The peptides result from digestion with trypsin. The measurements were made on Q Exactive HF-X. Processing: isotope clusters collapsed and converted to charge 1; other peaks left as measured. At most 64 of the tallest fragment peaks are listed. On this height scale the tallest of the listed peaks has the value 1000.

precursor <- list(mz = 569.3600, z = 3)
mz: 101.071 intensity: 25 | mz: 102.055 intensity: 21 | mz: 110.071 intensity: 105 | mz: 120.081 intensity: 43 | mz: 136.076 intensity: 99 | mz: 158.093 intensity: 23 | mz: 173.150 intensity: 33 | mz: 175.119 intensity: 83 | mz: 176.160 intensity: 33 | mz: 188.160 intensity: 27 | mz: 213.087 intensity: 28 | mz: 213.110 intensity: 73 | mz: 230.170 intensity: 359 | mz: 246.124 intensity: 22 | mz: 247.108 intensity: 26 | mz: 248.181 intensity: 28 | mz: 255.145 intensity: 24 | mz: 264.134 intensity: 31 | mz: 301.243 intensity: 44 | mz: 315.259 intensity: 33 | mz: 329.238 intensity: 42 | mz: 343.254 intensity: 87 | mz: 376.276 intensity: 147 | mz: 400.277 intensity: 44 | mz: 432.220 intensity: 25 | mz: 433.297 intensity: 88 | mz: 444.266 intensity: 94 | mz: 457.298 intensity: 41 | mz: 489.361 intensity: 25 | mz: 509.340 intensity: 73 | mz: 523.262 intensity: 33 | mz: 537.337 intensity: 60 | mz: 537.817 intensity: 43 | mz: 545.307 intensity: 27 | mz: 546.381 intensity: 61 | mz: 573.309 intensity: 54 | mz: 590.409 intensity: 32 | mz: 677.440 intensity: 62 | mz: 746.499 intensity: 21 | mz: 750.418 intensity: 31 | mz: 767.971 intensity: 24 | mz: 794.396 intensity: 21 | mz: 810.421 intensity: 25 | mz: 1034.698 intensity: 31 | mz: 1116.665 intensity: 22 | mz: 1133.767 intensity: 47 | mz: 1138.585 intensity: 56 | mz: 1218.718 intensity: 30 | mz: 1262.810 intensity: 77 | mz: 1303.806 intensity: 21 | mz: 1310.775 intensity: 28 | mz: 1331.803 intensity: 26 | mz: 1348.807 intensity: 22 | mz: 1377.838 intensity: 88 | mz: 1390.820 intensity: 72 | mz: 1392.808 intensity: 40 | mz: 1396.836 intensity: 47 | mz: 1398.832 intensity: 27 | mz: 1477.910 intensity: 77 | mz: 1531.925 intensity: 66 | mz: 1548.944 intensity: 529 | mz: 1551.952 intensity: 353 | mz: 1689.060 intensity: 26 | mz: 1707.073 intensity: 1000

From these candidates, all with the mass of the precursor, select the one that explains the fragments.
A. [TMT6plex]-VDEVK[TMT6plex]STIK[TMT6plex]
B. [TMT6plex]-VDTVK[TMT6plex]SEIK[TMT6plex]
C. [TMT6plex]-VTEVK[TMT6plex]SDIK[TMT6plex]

Result: A, [TMT6plex]-VDEVK[TMT6plex]STIK[TMT6plex]. The b and y ion matches total 12 for A, 7 for B and 4 for C.

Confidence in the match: 99%
Ion assignments: {"y1": 376.276, "y2": 489.361, "y3": 590.409, "y4": 677.440, "y5": 1034.698, "y6": 1133.767, "y7": 1262.810, "y8": 1377.838, "b1": 329.238, "b2": 444.266, "b3": 573.309, "b6": 1116.665, "y5-17^2": 509.340, "a1": 301.243, "immonium E": 102.055, "tag ion": 230.170}